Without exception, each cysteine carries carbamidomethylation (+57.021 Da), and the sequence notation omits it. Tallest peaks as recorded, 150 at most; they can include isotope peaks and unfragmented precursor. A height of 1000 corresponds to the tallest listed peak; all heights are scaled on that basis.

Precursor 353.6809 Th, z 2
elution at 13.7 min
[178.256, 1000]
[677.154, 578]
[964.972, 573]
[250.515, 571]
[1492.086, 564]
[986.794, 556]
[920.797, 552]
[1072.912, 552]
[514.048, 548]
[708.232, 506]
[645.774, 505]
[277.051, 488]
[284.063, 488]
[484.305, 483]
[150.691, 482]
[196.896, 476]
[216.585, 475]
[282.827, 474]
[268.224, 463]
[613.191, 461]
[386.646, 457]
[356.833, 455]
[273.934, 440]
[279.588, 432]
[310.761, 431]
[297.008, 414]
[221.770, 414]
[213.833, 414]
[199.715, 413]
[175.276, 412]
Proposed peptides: no reliable match

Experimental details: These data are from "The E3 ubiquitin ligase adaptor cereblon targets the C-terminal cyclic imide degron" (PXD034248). The sample was sourced from Homo sapiens. The study asks whether C-terminal cyclic imides, formed by cyclization of glutamine or asparagine, act as degrons recognized by the thalidomide-binding domain of cereblon (CRBN). Proteomics covered immunoprecipitated proteins (TMT-labelled), a recombinant protein analysed by full scan, and ubiquitylation site identification. Protease for the digest: trypsin. Fragmentation mode: HCD.